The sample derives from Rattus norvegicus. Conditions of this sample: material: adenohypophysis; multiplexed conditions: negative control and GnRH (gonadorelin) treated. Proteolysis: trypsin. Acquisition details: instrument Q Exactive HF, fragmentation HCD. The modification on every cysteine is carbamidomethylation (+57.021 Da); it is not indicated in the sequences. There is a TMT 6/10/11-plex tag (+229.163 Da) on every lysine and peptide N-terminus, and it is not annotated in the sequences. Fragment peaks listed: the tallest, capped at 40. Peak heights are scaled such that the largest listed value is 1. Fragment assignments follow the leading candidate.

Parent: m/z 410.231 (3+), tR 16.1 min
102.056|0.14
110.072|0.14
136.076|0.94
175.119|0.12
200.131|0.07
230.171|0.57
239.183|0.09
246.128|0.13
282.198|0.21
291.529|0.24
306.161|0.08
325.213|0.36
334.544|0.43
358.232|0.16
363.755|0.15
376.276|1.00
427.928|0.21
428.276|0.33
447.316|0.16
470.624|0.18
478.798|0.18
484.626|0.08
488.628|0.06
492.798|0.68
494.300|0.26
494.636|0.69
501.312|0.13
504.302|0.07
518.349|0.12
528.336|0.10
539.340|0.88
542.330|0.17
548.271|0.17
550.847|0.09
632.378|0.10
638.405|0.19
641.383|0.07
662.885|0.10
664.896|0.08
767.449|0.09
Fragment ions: 376.276 -> y1 +K, 447.316 -> y2 +A, 518.349 -> y3 +A, 548.271 -> b3 +NM[Oxidation]G, 136.076 -> imm(Y), 230.171 -> cleaved tag
Call: NM[Oxidation]GYAAK
Match confidence: 98%
Competing matches: none in contention
Molecular formula: C48[13C]8H91N11[15N]2O15S; Calculated mass: 1227.6687 Da; Explained intensity: 29%; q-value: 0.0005; Neutral mass: 1227.671 Da; Order not fixed by the main ion series: N1-G3